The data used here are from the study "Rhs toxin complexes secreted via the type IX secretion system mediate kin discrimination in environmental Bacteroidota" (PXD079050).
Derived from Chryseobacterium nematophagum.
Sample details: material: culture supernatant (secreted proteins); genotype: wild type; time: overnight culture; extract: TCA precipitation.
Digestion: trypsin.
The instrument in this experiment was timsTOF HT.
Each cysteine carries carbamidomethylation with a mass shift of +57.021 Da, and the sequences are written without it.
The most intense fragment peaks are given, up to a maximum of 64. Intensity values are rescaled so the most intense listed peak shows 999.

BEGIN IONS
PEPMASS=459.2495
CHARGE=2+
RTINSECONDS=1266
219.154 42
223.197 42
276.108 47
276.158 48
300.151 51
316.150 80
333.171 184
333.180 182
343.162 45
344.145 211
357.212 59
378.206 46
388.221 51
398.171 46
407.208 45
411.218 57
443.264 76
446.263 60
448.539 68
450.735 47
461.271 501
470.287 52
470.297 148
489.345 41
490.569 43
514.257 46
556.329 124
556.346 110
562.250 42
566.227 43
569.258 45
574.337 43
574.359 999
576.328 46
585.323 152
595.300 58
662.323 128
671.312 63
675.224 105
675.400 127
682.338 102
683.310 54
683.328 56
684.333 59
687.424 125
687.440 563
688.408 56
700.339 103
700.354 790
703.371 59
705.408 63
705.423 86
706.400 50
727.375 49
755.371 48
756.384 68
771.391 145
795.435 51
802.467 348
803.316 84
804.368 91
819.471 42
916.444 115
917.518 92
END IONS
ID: DDLIKDAK - 99%
Mods: none
Theoretical neutral mass: 916.4866 Da
Error: -2.3 ppm
Cleavages seen: 7 of 7
Observed mass: 916.484 Da
Order not fixed by the main ion series: none
Annotated peaks:
| m/z | ion |
|---|---|
| 316.15 | a(3) |
| 333.18 | y(3) |
| 344.15 | b(3) |
| 357.21 | internal IKD |
| 443.26 | y(4)-H2O |
| 450.74 | parent-NH3++ |
| 461.27 | y(4) |
| 470.30 | internal DLIK |
| 556.35 | y(5)-H2O |
| 574.36 | y(5) |
| 585.32 | b(5) |
| 682.34 | b(6)-H2O |
| 683.33 | b(6)-NH3 |
| 687.44 | y(6) |
| 700.35 | b(6) |
| 771.39 | b(7) |
| 802.47 | y(7) |